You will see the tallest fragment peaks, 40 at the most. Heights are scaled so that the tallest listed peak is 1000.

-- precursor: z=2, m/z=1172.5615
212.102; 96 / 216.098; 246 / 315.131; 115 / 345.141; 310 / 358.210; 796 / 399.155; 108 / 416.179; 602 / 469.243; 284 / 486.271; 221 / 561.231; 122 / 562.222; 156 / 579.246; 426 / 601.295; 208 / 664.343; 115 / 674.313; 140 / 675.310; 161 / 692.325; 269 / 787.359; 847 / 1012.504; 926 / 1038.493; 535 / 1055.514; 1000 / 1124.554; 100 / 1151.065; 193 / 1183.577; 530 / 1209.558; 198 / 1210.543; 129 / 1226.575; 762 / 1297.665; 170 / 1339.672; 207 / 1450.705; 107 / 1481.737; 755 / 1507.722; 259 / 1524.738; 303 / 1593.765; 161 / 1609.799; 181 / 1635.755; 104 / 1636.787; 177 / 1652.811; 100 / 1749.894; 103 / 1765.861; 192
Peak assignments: 358.210 = y3+ | 486.271 = y4+ | 601.295 = y5+ | 787.359 = y7+ | 1055.514 = y9+ | 1226.575 = y11+ | 1339.672 = y12+ | 1524.738 = y14+ | 1652.811 = y15+ | 216.098 = b2+ | 345.141 = b3+ | 416.179 = b4+ | 579.246 = b5+ | 692.325 = b6+ | 469.243 = y4-NH3+ | 1038.493 = y9-NH3+ | 1209.558 = y11-NH3+ | 1450.705 = y13-NH3+ | 1507.722 = y14-NH3+ | 1635.755 = y15-NH3+ | 399.155 = b4-NH3+ | 561.231 = b5-H2O+ | 562.222 = b5-NH3+ | 674.313 = b6-H2O+ | 212.102 = internal NP | 315.131 = internal NEA
Shortlist:
- TNEAYLQGQLGNPK[Carbamyl]GEDQPNK | 0.90
Modified residues: carbamylation on K14
Monoisotopic mass: 2343.1091 Da
Error: -0.3 ppm
Backbone bonds with an ion: 13 of 20
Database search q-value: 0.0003
Neutral mass: 2343.108 Da

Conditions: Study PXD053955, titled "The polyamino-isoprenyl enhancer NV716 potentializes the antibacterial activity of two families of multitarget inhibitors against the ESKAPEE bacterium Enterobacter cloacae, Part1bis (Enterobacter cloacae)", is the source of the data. The sample originates from Enterobacter cloacae. Experimental condition: strain: ATCC 23355; material: cell lysate; extract: streptavidin enrichment of click-labelled proteins. Enzyme used for proteolysis: trypsin. Acquired on Q Exactive Plus. Fragments with a clear isotope pattern were recalculated as singly charged ions.